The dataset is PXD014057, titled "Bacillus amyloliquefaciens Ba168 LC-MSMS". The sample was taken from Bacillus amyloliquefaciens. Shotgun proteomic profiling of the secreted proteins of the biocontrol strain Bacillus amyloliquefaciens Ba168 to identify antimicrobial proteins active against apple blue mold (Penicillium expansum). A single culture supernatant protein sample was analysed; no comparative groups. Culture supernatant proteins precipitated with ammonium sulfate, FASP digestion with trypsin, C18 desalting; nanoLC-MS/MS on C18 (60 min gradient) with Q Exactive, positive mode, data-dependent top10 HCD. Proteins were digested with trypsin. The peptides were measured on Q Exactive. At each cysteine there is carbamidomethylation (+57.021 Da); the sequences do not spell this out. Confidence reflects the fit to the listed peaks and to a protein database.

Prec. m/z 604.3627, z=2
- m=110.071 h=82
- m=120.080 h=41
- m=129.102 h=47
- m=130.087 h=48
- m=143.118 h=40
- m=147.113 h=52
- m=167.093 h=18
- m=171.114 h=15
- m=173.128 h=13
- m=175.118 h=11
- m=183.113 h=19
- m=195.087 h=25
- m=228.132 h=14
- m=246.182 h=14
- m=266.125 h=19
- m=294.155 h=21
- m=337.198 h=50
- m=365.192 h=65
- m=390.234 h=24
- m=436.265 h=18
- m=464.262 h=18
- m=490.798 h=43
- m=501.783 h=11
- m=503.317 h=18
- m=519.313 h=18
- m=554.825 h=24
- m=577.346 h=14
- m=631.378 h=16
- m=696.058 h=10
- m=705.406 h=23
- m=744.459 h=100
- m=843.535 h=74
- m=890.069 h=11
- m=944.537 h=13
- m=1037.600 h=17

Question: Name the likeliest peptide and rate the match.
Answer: {"VAGHVLQIGSVK": "99%"}

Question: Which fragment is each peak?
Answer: 744.459 y(7) | 110.071 Imm-H | 843.535 y(8) | 365.192 b(4) | 147.113 y(1) | 337.198 a(4) | 130.087 y(1)-17 | 129.102 y(1)-18 | 490.798 y(9)^2+ | 143.118 a(2) | 195.087 internal GH | 554.825 y(11)^2+ | 390.234 y(4) | 705.406 b(7) | 294.155 internal GHV | 266.125 internal AGH | 503.317 y(5) | 436.265 a(5) | 167.093 internal GH-28 | 519.313 y(10)^2+ | 464.262 b(5) | 1037.600 y(10) | 631.378 y(6) | 171.114 b(2) | 246.182 y(2) | 577.346 b(6) | 228.132 b(3) | 944.537 b(10)-18

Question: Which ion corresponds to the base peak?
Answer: The signal at m/z 744.459 is annotated y(7): the last 7 residues (LQIGSVK), charge 1+.